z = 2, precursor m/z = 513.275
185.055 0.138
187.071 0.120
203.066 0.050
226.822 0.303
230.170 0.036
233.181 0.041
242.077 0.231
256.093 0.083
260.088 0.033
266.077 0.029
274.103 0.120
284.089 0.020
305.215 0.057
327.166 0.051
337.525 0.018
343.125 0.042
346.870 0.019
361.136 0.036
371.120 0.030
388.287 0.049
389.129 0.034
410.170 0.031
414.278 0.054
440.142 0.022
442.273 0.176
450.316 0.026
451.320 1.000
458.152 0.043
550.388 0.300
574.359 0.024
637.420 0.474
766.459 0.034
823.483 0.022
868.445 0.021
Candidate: DSGESVK[+304.2071]
Chance of being right: 99%
Elemental formula: C36[13C]7H73N9[15N]2O17
Monoisotopic mass: 1024.5361 Da
Share of listed intensity explained: 74%
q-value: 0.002
Organism: Bdellovibrio bacteriovorus
Order not fixed by the main ion series: D1-S2
Matched peaks:
185.055 b2-H2O
187.071 internal-GE
203.066 b2
242.077 b3-H2O
256.093 internal-SGE-H2O
260.088 b3
274.103 internal-SGE
305.215 tag ion
361.136 a4
371.120 b4-H2O
389.129 b4
451.320 y1
458.152 b5-H2O
550.388 y2
637.420 y3
766.459 y4
823.483 y5

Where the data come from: Protein digestion was performed with trypsin. Spectrometer: Orbitrap Fusion Lumos.